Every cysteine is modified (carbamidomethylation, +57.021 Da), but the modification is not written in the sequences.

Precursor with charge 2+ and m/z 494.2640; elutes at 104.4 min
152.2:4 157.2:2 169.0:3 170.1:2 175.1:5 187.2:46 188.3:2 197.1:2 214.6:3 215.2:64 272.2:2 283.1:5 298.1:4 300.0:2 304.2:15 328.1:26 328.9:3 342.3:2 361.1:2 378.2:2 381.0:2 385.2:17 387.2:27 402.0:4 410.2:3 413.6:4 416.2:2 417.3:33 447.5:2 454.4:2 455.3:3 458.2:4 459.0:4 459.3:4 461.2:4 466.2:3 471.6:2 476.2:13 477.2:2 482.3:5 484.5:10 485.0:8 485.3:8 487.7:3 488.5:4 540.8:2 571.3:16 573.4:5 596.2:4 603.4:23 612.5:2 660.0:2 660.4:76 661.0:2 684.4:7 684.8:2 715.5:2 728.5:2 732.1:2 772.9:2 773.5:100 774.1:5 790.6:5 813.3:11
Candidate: DVLGWLER
Estimated confidence: almost certain, 99%
Close rivals: nothing close
Modified residues: none; Calculated monoisotopic mass: 986.5185 Da; Error: -5.1 ppm; Intensity explained: 73%; Source protein: MIF4G domain-containing protein (AB1Y20_003917, A0AB34J936); Position in protein: 539-546; Species: Prymnesium parvum; Neutral mass: 986.513 Da; Residues the ladder does not order: D1-V2
Assignments: y1 (175.1) | y2 (304.2) | y3 (417.3) | y4 (603.4) | y5 (660.4) | y6 (773.5) | y6++ (387.2) | b2 (215.2) | b3 (328.1) | b4 (385.2) | b5 (571.3) | b6 (684.4) | b7 (813.3) | y1-H2O (157.2) | b2-H2O (197.1) | a2 (187.2)

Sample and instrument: Species of origin: Prymnesium parvum. Conditions of this sample: strain: 12B1; material: lyophilized cell pellet; extract: tryptic peptides (urea/SDS lysate). Protease used: trypsin. Setup: Orbitrap Fusion, CID. Fragments were measured at unit resolution, so match them within 0.5 m/z.